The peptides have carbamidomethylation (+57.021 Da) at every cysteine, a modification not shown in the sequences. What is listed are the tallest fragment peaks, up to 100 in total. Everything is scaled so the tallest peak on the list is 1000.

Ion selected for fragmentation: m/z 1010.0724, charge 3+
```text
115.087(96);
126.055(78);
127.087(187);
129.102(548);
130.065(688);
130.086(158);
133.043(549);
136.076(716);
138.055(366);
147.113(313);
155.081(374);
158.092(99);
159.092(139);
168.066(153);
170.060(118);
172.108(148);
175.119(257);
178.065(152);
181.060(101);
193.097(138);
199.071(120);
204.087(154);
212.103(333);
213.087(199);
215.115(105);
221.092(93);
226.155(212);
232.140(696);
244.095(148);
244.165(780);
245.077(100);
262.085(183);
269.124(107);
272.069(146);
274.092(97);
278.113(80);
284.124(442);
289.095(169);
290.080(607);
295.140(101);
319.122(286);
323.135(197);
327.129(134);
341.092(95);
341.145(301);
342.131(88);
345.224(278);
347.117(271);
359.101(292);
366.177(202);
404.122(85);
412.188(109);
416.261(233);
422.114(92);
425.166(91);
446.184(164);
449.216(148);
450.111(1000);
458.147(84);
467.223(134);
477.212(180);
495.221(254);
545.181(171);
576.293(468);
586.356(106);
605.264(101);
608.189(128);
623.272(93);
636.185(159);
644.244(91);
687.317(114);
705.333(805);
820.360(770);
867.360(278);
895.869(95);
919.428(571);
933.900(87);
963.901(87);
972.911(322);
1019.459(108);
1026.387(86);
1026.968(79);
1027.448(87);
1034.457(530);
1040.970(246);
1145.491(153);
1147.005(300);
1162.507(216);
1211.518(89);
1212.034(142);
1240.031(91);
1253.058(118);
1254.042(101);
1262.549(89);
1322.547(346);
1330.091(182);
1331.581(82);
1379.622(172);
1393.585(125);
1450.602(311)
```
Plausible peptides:
1. CECWVGYEPGGPGEGACQDVDECALGR 0.99
PTMs: only the fixed ones
Monoisotopic mass: 3027.1892 Da
Error: +2.0 ppm
Intensity explained: 61%
Fragment annotation: int(PG-CO) (127.09), a1 (133.04), immonium Y (136.08), int(PG) (155.08), y1-NH3 (158.09), immonium W (159.09), y1 (175.12), int(GY-CO) (193.10), int(PGG) (212.10), y2-NH3 (215.12), int(GY) (221.09), y2 (232.14), int(QD) (244.10), int(DE) (245.08), a2 (262.09), int(GGPG) (269.12), b2-H2O (272.07), int(EPG) (284.12), int(CQ) (289.10), b2 (290.08), int(CW-CO) (319.12), int(EPGG) (341.15), y3 (345.22), int(CW) (347.12), int(PGGPG) (366.18), int(CQD) (404.12), y4 (416.26), a3 (422.11), int(CWV) (446.18), b3 (450.11), int(PGGPGE) (495.22), y5 (576.29), b4 (636.19), y6-H2O (687.32), y6 (705.33), y7 (820.36), y16++ (867.36), y17++ (895.87), y8 (919.43), y19-H2O++ (963.90), y19++ (972.91), y9 (1034.46), y10-NH3 (1145.49), y10 (1162.51), y11 (1322.55), y12 (1393.59), y13 (1450.60)

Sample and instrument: The sample was sourced from Homo sapiens. Sample conditions: strain: HUVEC (primary human umbilical vein endothelial cells); material: cell culture supernatant (secretome); treatment: interleukin-1 beta; method: shotgun LC-MS/MS, Q Exactive. Proteolysis was carried out with trypsin. Fragmentation: HCD.